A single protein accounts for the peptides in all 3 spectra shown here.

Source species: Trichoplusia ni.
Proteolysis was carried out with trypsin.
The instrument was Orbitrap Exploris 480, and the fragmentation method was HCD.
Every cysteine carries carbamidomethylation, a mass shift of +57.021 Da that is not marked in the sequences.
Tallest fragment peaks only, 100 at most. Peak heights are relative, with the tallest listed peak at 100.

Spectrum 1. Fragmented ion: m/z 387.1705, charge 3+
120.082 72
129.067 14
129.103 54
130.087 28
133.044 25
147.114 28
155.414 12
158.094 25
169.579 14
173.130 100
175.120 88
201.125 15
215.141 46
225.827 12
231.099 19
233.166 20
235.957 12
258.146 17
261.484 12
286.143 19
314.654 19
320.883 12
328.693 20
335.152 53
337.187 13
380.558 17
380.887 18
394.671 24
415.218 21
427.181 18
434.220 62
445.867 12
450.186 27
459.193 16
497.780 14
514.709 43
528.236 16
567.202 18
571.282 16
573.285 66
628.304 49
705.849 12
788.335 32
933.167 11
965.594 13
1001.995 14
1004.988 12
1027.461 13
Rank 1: LEECGHVCR
Reliability: confident, 99%
Interpreted peaks: 133.044 immonium C(cam), 158.094 y1-NH3, 175.120 y1, 215.141 a2, 286.143 y4 2+, 314.654 y5 2+, 335.152 y2, 394.671 y6 2+, 434.220 y3, 450.186 y7-H2O 2+, 459.193 y7 2+, 514.709 y8-H2O 2+, 571.282 y4, 628.304 y5, 788.335 y6

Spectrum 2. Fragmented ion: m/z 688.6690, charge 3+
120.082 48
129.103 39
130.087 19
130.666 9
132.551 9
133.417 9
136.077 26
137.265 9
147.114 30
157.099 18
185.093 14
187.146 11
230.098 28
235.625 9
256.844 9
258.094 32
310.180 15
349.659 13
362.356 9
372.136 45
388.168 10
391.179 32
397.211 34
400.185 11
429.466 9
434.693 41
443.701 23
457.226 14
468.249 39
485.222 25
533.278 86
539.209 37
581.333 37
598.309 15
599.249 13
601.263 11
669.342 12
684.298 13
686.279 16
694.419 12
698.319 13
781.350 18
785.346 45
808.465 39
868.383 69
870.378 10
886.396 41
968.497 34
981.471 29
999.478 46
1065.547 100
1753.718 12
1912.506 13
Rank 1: SPCGHFVTLPCNILASYK
Reliability: fairly confident, 90%
Interpreted peaks: 120.082 immonium F, 129.103 y1-H2O, 130.087 y1-NH3, 136.077 immonium Y, 147.114 y1, 157.099 a2, 185.093 b2, 230.098 int(PC-CO), 258.094 int(PC), 310.180 y2, 372.136 int(PCN), 388.168 int(CNI), 397.211 y3, 434.693 b8-H2O 2+, 443.701 b8 2+, 468.249 y4, 485.222 int(LPCN), 533.278 y9 2+, 539.209 b5, 581.333 y5, 598.309 int(PCNIL), 669.342 int(PCNILA), 686.279 b6, 694.419 y6, 785.346 b7, 808.465 y7, 868.383 b8-H2O, 886.396 b8, 968.497 y8, 981.471 b9-H2O, 999.478 b9, 1065.547 y9

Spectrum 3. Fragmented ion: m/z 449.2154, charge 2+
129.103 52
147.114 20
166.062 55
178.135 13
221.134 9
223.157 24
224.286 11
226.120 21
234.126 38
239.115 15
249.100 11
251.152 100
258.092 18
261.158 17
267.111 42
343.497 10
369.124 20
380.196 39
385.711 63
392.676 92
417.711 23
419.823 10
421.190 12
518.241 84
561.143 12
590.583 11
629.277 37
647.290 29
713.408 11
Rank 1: LHEPCNK
Reliability: confident, 99%
Interpreted peaks: 129.103 y1-H2O, 147.114 y1, 223.157 a2, 239.115 int(HE-CO), 249.100 int(HE-H2O), 251.152 b2, 258.092 int(PC), 261.158 y2, 267.111 int(HE), 380.196 b3, 392.676 y6 2+, 421.190 y3, 518.241 y4, 629.277 y5-H2O, 647.290 y5

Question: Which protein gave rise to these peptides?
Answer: NFX1-type zinc finger-containing protein 1-like (LOC113498514, A0A7E5W1E6).